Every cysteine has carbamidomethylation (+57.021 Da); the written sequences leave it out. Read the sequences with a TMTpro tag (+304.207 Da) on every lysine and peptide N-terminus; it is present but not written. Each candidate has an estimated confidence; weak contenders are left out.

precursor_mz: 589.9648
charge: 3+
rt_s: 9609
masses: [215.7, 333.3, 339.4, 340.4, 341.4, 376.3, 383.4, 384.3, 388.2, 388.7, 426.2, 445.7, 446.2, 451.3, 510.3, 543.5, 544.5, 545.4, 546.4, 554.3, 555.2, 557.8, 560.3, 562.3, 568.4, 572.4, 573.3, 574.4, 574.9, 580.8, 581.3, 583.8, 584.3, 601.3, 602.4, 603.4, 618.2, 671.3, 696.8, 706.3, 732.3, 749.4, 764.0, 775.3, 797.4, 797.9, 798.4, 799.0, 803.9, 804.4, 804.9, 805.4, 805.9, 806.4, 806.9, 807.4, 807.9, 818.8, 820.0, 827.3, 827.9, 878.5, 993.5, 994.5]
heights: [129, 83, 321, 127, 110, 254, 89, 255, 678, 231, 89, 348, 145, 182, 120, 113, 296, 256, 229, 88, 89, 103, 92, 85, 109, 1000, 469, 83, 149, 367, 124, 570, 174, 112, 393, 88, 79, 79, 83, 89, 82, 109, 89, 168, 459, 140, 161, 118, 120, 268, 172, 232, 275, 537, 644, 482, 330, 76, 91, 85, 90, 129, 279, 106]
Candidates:
1) APEFEDSEEVRR (confidence 0.99)
Monoisotopic mass: 1766.8760 Da
Error: -1.9 ppm
Cleavages seen: 6 of 11
From protein: Twinkle mtDNA helicase (TWNK, Q96RR1)
Residues: 145-156
Species: Homo sapiens
Order taken from the database: P2-E3, S7-R11
Matched peaks: 376.3 is b1; 388.2 is y6(2+); 445.7 is y7(2+); 510.3 is y8(2+); 583.8 is y9(2+); 602.4 is b3; 603.4 is b3 isotope; 671.3 is y5-17; 696.8 is y11(2+); 749.4 is b4; 775.3 is y6; 797.4 is b11(2+); 878.5 is b5; 993.5 is b6; 994.5 is b6 isotope

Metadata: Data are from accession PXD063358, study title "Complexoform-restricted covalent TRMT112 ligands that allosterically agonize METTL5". Sample from Homo sapiens. The sample: strain: Ramos; material: cells; extract: streptavidin enrichment of probe-labelled proteins (protein-directed ABPP); method: TMT multiplex, MS3, Orbitrap; multiplexed conditions: DMSO or competitors FWG-1A, FWG-1B, FWG-2A, FWG-2B (50 µM, 3 h) followed by alkyne probes FWG-3A, FWG-3B, FWG-4A, FWG-4B (10 µM, 1 h); fraction: 02. Enzymatic digestion was performed using trypsin. Fragmentation method: CID. Expect fragment mass errors of up to 0.5 m/z.